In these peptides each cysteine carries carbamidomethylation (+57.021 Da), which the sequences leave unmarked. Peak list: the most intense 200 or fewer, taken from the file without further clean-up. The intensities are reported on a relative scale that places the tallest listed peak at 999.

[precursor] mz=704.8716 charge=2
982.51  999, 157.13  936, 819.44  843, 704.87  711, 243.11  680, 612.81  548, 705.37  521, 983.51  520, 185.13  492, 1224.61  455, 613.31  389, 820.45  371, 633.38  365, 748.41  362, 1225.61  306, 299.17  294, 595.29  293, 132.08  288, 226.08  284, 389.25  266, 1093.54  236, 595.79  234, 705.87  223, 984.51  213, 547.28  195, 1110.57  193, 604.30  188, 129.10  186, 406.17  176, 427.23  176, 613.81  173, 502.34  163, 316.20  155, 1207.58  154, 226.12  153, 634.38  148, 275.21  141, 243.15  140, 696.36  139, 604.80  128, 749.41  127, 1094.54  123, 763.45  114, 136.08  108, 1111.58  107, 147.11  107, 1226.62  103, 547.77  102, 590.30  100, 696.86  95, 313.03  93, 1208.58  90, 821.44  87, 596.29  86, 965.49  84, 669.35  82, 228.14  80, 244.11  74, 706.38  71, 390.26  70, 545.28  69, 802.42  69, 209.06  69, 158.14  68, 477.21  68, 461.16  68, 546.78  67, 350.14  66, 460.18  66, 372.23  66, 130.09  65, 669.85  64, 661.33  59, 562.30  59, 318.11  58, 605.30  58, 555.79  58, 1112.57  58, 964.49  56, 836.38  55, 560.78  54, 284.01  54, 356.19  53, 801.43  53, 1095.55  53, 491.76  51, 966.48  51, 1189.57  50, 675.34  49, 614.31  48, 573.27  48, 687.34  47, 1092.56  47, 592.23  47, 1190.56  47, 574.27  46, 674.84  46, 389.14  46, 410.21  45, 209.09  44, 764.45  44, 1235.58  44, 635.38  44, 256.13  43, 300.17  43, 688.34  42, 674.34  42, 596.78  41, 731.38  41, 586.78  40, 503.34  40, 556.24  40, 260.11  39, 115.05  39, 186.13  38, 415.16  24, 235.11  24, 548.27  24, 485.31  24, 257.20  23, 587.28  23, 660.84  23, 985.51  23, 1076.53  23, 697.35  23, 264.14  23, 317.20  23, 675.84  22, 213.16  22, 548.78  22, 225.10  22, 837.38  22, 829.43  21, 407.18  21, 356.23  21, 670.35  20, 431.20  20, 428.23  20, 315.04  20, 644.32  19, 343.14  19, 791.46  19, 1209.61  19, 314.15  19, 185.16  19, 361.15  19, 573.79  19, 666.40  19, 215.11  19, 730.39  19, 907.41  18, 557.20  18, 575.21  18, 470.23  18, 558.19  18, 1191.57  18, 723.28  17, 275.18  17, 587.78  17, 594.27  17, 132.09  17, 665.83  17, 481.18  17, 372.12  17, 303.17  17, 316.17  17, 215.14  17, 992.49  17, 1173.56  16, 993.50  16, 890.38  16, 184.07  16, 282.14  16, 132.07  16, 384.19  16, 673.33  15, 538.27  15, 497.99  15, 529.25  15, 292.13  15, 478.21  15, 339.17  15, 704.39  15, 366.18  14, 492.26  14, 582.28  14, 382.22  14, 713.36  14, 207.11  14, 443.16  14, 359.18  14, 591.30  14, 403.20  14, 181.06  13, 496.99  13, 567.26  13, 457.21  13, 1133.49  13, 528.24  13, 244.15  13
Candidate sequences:
1) AINQYADMLNKK, probability 99%
Molecular formula: C61H101N17O19S
Protein match: Dedicator of cytokinesis protein 1 (DOCK1, Q14185)
Location: 999-1010
Protein's organism: Homo sapiens
Order taken from the database: none
Labelled peaks: 129.10 -> y1-H2O | 130.09 -> y1-NH3 | 136.08 -> imm(Y) | 147.11 -> y1 | 157.13 -> a2 | 158.14 -> a2 M+1 | 185.13 -> b2 | 186.13 -> b2 M+1 | 207.11 -> internal-YA-CO | 215.11 -> internal-NQ-CO | 228.14 -> internal-IN | 235.11 -> internal-YA | 243.11 -> internal-NQ | 243.15 -> internal-NK | 244.11 -> internal-NQ M+1 | 244.15 -> internal-NK M+1 | 257.20 -> y2-H2O | 264.14 -> internal-QY-CO | 275.21 -> y2 | 282.14 -> b3-NH3 | 292.13 -> internal-QY | 299.17 -> b3 | 300.17 -> b3 M+1 | 318.11 -> internal-ADM | 350.14 -> internal-YAD | 356.19 -> internal-INQ | 356.23 -> internal-LNK | 359.18 -> internal-MLN | 372.23 -> y3-NH3 | 389.25 -> y3 | 390.26 -> y3 M+1 | 406.17 -> internal-NQY | 407.18 -> internal-NQY M+1 | 410.21 -> b4-NH3 | 427.23 -> b4 | 428.23 -> b4 M+1 | 431.20 -> internal-ADML | 477.21 -> internal-NQYA | 478.21 -> internal-NQYA M+1 | 481.18 -> internal-YADM | 485.31 -> y4-NH3 | 491.76 -> y8²⁺ | 492.26 -> y8²⁺ M+1 | 502.34 -> y4 | 503.34 -> y4 M+1 | 546.78 -> y9-H2O²⁺ | 547.28 -> y9-NH3²⁺ | 547.77 -> y9-NH3²⁺ M+1 | 548.27 -> y9-NH3²⁺ M+2 | 548.78 -> y9-NH3²⁺ M+3 | 555.79 -> y9²⁺ | 562.30 -> a5 | 573.27 -> b5-NH3 | 590.30 -> b5 | 591.30 -> b5 M+1 | 604.30 -> y10-NH3²⁺ | 604.80 -> y10-NH3²⁺ M+1 | 605.30 -> y10-NH3²⁺ M+2 | 612.81 -> y10²⁺ | 613.31 -> y10²⁺ M+1 | 613.81 -> y10²⁺ M+2 | 614.31 -> y10²⁺ M+3 | 633.38 -> y5 | 634.38 -> y5 M+1 | 660.84 -> y11-NH3²⁺ | 661.33 -> b6 | 669.35 -> y11²⁺ | 669.85 -> y11²⁺ M+1 | 670.35 -> y11²⁺ M+2 | 696.36 -> precursor-NH3²⁺ | 696.86 -> precursor-NH3²⁺ M+1 | 704.87 -> precursor²⁺ | 705.37 -> precursor²⁺ M+1 | 705.87 -> precursor²⁺ M+2 | 730.39 -> y6-H2O | 731.38 -> y6-NH3 | 748.41 -> y6 | 749.41 -> y6 M+1 | 801.43 -> y7-H2O | 802.42 -> y7-NH3 | 819.44 -> y7 | 820.45 -> y7 M+1 | 890.38 -> b8-NH3 | 907.41 -> b8 | 964.49 -> y8-H2O | 965.49 -> y8-NH3 | 966.48 -> y8-NH3 M+1 | 982.51 -> y8 | 983.51 -> y8 M+1 | 984.51 -> y8 M+2 | 985.51 -> y8 M+3 | 1092.56 -> y9-H2O | 1093.54 -> y9-NH3 | 1094.54 -> y9-NH3 M+1 | 1095.55 -> y9-NH3 M+2 | 1110.57 -> y9 | 1111.58 -> y9 M+1 | 1207.58 -> y10-NH3 | 1208.58 -> y10-NH3 M+1 | 1224.61 -> y10 | 1225.61 -> y10 M+1 | 1226.62 -> y10 M+2

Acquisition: The biological material was derived from Homo sapiens. Protease: trypsin. Fragmented by HCD.